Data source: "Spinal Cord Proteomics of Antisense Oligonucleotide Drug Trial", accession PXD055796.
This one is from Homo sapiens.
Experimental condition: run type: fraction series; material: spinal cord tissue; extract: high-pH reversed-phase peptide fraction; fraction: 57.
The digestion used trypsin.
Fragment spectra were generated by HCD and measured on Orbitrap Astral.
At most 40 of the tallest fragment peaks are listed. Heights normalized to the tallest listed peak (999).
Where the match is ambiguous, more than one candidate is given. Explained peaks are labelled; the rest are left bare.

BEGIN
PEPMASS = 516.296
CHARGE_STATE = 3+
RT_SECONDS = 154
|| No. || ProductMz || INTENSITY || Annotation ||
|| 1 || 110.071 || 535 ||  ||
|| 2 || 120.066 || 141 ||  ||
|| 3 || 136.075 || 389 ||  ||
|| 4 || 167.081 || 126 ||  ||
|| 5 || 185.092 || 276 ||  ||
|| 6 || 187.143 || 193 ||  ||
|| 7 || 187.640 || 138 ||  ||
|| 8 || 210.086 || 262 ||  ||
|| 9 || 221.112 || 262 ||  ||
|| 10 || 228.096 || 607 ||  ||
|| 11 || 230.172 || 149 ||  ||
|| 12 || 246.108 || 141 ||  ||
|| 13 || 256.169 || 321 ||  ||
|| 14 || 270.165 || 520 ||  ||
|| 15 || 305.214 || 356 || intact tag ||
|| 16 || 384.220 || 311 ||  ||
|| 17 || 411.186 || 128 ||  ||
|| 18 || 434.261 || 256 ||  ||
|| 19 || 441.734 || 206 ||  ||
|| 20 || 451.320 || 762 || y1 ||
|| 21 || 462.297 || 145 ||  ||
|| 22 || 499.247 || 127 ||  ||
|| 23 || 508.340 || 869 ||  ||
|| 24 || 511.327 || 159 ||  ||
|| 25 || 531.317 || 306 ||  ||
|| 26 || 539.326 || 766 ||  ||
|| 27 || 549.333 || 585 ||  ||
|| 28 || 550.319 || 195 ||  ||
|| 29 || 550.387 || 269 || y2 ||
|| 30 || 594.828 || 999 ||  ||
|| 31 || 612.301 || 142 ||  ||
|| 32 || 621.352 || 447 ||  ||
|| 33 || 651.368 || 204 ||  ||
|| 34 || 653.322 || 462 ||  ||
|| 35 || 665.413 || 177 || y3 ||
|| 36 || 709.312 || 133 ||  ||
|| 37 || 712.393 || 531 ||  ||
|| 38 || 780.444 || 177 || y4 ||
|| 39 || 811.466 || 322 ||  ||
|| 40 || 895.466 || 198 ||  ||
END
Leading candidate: [TMTpro]-FAMLDDVK[TMTpro] (0.90)
PTMs: a TMTpro tag on the N-terminus and a TMTpro tag on K8
Monoisotopic mass: 1545.8722 Da
Share of listed intensity explained: 13%
Bond coverage: 4 of 7
Protein: Angiopoietin-related protein 3 (ANGPTL3, Q9Y5C1)
Precursor neutral mass: 1545.866 Da